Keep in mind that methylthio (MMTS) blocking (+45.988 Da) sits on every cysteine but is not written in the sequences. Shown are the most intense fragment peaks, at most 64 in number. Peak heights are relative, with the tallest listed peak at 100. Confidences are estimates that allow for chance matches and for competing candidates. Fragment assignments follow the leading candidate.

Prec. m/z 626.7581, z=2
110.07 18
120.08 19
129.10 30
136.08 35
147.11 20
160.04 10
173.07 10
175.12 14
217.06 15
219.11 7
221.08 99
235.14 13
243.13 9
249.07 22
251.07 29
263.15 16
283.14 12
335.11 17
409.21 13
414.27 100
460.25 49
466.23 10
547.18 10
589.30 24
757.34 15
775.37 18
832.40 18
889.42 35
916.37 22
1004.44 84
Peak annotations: 175.12 = y1, 460.25 = y4, 589.30 = y5, 775.37 = y6, 832.40 = y7, 889.42 = y8, 1004.44 = y9, 249.07 = b2, 221.08 = a2
Candidates:
  CVDGGWQ[Deamidated]PTSR | almost certain, 99%
Modified residues: deamidation on Q7; Theoretical neutral mass: 1251.5012 Da; Error: +0.3 ppm; Matched intensity: 46%; Cleavages seen: 7 of 10; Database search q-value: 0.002; Protein: Sushi domain-containing protein (HPBE_LOCUS13571, A0A183FY74); Organism: Heligmosomoides polygyrus; Order taken from the database: C1-V2, P8-S10

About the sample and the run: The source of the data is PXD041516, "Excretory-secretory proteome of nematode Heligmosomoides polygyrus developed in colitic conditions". Sample organism: Heligmosomoides polygyrus bakeri. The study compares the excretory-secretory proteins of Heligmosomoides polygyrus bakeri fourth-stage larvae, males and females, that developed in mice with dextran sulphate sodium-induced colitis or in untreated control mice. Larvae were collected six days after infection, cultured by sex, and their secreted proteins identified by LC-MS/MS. L4 larvae collected 6 days post infection, cultured in vitro by sex; excretory-secretory proteins trypsin digested; LC-MS/MS on LTQ Orbitrap Elite (HCD); Mascot search against NCBInr Nematoda. Sample conditions: material: excretory-secretory products; time: L4 stage (6 days post infection). Peptides were generated by digestion with trypsin. What were the spectra measured on? LTQ Orbitrap Elite.